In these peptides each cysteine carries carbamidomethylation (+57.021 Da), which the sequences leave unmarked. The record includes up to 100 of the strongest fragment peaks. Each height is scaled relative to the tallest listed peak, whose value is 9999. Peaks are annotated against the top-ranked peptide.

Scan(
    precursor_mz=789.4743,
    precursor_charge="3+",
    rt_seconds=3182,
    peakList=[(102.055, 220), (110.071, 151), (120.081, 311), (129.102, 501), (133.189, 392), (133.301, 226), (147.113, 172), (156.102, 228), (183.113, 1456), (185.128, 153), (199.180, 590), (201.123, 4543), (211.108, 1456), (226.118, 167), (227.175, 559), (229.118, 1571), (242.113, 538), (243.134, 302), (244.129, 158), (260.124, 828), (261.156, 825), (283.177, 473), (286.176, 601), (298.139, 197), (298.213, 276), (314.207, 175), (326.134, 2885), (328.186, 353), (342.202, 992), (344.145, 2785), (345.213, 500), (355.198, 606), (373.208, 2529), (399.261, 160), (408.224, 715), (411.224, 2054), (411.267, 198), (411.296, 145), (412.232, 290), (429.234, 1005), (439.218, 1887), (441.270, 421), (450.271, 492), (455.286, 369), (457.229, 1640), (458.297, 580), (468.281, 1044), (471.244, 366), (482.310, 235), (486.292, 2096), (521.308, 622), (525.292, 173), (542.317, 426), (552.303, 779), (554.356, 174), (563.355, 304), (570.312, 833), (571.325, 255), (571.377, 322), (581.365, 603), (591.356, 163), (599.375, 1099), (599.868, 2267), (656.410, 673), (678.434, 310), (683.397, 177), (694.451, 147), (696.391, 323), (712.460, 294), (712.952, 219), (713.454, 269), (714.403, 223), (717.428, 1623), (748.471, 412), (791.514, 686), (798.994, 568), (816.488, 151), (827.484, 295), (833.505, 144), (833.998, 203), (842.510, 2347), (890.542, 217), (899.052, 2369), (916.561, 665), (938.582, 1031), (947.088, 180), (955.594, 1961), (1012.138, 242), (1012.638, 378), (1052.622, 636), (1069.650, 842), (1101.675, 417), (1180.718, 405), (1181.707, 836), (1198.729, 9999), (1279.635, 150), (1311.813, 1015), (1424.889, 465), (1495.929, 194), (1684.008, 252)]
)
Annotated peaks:
147.113  y1
261.156  y2
408.224  y3
521.308  y4
717.428  y6
916.561  y8
1101.675  y10
1198.729  y11
599.868  y11 2+
1311.813  y12
656.410  y12 2+
1424.889  y13
712.952  y13 2+
1495.929  y14
748.471  y14 2+
798.994  y15 2+
1684.008  y16
842.510  y16 2+
899.052  y17 2+
955.594  y18 2+
1012.138  y19 2+
1069.650  y20 2+
229.118  b2
344.145  b3
457.229  b4
570.312  b5
683.397  b6
129.102  y1-H2O
244.129  y2-NH3
450.271  y8-NH3 2+
1181.707  y11-NH3
591.356  y11-NH3 2+
833.505  y16-H2O 2+
833.998  y16-NH3 2+
890.542  y17-NH3 2+
947.088  y18-NH3 2+
211.108  b2-H2O
326.134  b3-H2O
439.218  b4-H2O
552.303  b5-H2O
816.488  b16-H2O 2+
102.055  a1
201.123  a2
429.234  a4
542.317  a5
185.128  internal-AL
199.180  internal-IL-CO
227.175  internal-IL
242.113  internal-STA-H2O
260.124  internal-STA
283.177  internal-PGK
286.176  internal-TAL
298.213  internal-ALI
314.207  internal-LIS
328.186  internal-VDI
342.202  internal-DIL
373.208  internal-ISTA
399.261  internal-TALI
441.270  internal-VDIL
455.286  internal-DILI
482.310  internal-PGKKA
571.325  internal-PVLFN
120.081  imm. F
713.454  y13 2+ 13C
1012.638  y19 2+ 13C
Proposed peptides: {"EVDILISTALIPGKKAPVLFNK": "99%"}
Chemical formula: C111H188N26O30 | Monoisotopic mass: 2365.3985 Da | Precursor mass error: +1.1 ppm | Intensity explained: 77% | From protein: NAD(P) transhydrogenase, mitochondrial (NNT, Q13423) | Residues: 310-331 | Taxon: Homo sapiens | Precursor neutral mass: 2365.401 Da

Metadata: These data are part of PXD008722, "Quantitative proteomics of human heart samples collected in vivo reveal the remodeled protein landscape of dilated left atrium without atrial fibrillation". Biological source: Homo sapiens. The sample: material: right atrium biopsy; clinical group: mitral valve regurgitation; fraction: 6. The protein sample was treated with trypsin for digestion. Spectra were acquired by HCD fragmentation; the instrument was Q Exactive.